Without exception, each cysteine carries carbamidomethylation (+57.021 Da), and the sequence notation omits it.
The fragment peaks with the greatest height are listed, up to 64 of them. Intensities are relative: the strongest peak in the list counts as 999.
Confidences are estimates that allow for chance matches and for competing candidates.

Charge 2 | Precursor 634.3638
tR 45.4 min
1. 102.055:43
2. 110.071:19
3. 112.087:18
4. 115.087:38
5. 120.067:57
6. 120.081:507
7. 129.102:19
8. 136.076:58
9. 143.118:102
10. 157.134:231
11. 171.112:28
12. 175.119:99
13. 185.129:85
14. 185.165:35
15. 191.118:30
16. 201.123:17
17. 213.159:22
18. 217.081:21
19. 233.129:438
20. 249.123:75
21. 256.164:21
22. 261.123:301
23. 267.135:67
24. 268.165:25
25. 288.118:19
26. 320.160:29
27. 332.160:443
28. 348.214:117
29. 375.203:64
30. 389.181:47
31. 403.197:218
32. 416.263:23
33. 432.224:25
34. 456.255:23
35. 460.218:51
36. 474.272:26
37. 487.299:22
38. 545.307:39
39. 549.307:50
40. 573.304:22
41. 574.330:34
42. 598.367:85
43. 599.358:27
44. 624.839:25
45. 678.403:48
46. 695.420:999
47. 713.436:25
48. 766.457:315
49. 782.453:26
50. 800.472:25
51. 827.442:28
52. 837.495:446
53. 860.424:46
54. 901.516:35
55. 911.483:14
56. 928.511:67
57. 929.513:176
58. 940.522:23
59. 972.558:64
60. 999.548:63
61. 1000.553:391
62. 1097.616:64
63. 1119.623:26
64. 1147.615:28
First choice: GIPYAAPPVGGLR
Probability: 0.99
Intensity explained: 64%
Cleavages seen: 7 of 12
Precursor neutral mass: 1266.713 Da
Stretches of unproven order: G1-I2, P8-L12
Matched peaks:
m/z 175.119: y(1)
m/z 598.367: y(6)
m/z 695.420: y(7)
m/z 348.214: y(7)(2+)
m/z 766.457: y(8)
m/z 837.495: y(9)
m/z 1000.553: y(10)
m/z 1097.616: y(11)
m/z 549.307: y(11)(2+)
m/z 171.112: b(2)
m/z 268.165: b(3)
m/z 573.304: b(6)
m/z 143.118: a(2)
m/z 545.307: a(6)
m/z 233.129: internal PY-28
m/z 261.123: internal PY
m/z 332.160: internal PYA
m/z 403.197: internal PYAA
m/z 112.087: immonium R-17
m/z 136.076: immonium Y

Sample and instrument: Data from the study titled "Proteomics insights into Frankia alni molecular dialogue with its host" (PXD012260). Species of origin: Frankia alni ACN14a. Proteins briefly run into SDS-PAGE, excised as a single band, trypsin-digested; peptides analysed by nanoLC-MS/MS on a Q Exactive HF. Recorded for this sample: strain: ACN14a. Peptides were generated by digestion with trypsin.